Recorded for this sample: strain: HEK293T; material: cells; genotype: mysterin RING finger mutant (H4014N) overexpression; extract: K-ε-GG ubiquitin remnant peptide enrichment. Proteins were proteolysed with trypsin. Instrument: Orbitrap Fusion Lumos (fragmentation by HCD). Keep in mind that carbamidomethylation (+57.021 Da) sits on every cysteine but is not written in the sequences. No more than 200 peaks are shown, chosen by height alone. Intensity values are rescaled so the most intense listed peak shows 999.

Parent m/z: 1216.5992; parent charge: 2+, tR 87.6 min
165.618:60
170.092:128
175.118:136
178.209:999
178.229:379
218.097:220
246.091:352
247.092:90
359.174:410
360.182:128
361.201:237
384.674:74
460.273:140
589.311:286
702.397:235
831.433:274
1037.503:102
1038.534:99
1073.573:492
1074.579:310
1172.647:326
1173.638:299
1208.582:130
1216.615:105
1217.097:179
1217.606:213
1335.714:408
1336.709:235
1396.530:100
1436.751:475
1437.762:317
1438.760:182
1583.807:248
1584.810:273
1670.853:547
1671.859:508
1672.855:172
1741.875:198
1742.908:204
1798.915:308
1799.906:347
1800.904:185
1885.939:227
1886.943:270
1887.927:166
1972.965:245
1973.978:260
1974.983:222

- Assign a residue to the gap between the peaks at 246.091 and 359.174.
  gap=113.083; residue=leucine or isoleucine (L/I); residue mass=113.084

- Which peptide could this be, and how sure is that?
  NMLTSSGASFTYVK[+114.0429]EIEVWR
Confidence in the match: 99%

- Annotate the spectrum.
  y1: 175.118
y2: 361.201
y3: 460.273
y4: 589.311
y5: 702.397
y6: 831.433
y7: 1073.573
y8: 1172.647
y9: 1335.714
y10: 1436.751
y11: 1583.807
y12: 1670.853
y13: 1741.875
y14: 1798.915
y15: 1885.939
y17²⁺: 1037.503
b2: 246.091
b3: 359.174
b17: 1972.965
a2: 218.097
b2 iso1: 247.092
y7 iso1: 1074.579
y9 iso1: 1336.709
y10 iso1: 1437.762
y10 iso2: 1438.760
y11 iso1: 1584.810
y12 iso1: 1671.859
y12 iso2: 1672.855
y14 iso1: 1799.906
y14 iso2: 1800.904
y15 iso1: 1886.943
b17 iso1: 1973.978
b17 iso2: 1974.983

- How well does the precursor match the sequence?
  The calculated m/z equals 1216.5994; accordingly, the error equals -0.1 ppm.

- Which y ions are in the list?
  y1, y2, y3, y4, y5, y6, y7, y8, y9, y10, y11, y12, y13, y14, y15 and y17.

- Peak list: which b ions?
  b2, b3 and b17.

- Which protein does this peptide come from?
  E3 ubiquitin-protein ligase RNF213 (RNF213, Q63HN8), residues 921 to 940.